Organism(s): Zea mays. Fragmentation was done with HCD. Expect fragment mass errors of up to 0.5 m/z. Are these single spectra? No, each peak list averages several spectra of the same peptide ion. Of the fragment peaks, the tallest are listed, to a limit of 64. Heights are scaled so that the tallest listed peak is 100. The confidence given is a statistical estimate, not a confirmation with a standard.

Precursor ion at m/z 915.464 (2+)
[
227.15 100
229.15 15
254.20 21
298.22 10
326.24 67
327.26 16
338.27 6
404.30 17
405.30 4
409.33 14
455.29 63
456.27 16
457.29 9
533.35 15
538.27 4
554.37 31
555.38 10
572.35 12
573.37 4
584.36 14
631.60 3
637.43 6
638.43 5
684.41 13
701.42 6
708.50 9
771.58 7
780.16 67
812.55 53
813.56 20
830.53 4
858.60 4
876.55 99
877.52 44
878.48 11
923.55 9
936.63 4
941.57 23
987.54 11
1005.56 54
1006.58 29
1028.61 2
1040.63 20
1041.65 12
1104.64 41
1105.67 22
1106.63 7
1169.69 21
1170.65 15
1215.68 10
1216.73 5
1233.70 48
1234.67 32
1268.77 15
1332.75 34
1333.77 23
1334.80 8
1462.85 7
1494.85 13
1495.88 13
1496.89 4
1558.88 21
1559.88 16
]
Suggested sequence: ATVPEVEVEPM[Oxidation]VEVSAK
Reliability: 99%
PTMs: oxidation on M11
Chemical formula: C79H132N18O29S
Matched intensity: 47%
Residues the ladder does not order: A1-V3, P4-E5, P10-V12, V14-K17
Interpreted peaks:
[
227.15 100 <?>
229.15 15 <?>
254.20 21 <b3-H2O>
298.22 10 <?>
326.24 67 <?>
327.26 16 <?>
338.27 6 <?>
404.30 17 <y4>
405.30 4 <y4 M+1>
409.33 14 <?>
455.29 63 <?>
456.27 16 <?>
457.29 9 <?>
533.35 15 <y5>
538.27 4 <?>
554.37 31 <?>
555.38 10 <?>
572.35 12 <?>
573.37 4 <?>
584.36 14 <?>
631.60 3 <?>
637.43 6 <?>
638.43 5 <?>
684.41 13 <?>
701.42 6 <?>
708.50 9 <b7-H2O>
771.58 7 <?>
780.16 67 <y14(2+)>
812.55 53 <?>
813.56 20 <?>
830.53 4 <?>
858.60 4 <y8-H2O>
876.55 99 <y8>
877.52 44 <y8 M+1>
878.48 11 <?>
923.55 9 <?>
936.63 4 <b9-H2O>
941.57 23 <?>
987.54 11 <y9-H2O>
1005.56 54 <y9>
1006.58 29 <y9 M+1>
1028.61 2 <?>
1040.63 20 <?>
1041.65 12 <?>
1104.64 41 <y10>
1105.67 22 <y10 M+1>
1106.63 7 <?>
1169.69 21 <?>
1170.65 15 <?>
1215.68 10 <y11-H2O>
1216.73 5 <?>
1233.70 48 <y11>
1234.67 32 <y11 M+1>
1268.77 15 <?>
1332.75 34 <y12>
1333.77 23 <y12 M+1>
1334.80 8 <?>
1462.85 7 <?>
1494.85 13 <?>
1495.88 13 <?>
1496.89 4 <?>
1558.88 21 <y14>
1559.88 16 <y14 M+1>
]